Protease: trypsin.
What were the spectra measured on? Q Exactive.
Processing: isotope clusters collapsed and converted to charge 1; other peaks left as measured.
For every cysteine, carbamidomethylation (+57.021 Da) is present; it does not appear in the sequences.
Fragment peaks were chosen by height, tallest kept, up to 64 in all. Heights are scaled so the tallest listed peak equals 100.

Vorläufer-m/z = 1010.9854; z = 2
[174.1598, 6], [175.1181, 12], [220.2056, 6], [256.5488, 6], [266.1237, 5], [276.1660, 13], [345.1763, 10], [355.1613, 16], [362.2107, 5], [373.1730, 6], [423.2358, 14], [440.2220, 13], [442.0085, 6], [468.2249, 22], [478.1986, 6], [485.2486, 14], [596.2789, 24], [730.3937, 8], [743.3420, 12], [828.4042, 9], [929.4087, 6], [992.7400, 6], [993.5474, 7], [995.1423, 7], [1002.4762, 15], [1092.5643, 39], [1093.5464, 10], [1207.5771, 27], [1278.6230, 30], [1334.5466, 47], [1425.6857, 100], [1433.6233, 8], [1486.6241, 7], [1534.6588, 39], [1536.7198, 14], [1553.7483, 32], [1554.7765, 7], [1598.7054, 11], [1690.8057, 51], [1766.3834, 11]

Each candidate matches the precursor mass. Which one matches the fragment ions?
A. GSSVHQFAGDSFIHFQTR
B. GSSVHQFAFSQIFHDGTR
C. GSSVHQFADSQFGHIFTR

Option C.

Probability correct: 99%
Fragment annotation: y1 (175.1181), internal HQ (266.1237), y2 (276.1660), y3 (423.2358), a5 (440.2220), b5 (468.2249), b6 (596.2789), y6 (730.3937), b7 (743.3420), b9 (929.4087), precursor-NH3^2 (1002.4762), y9 (1092.5643), y10 (1207.5771), y11 (1278.6230), y12 (1425.6857), y13-NH3 (1536.7198), y13 (1553.7483), b15 (1598.7054), y14 (1690.8057)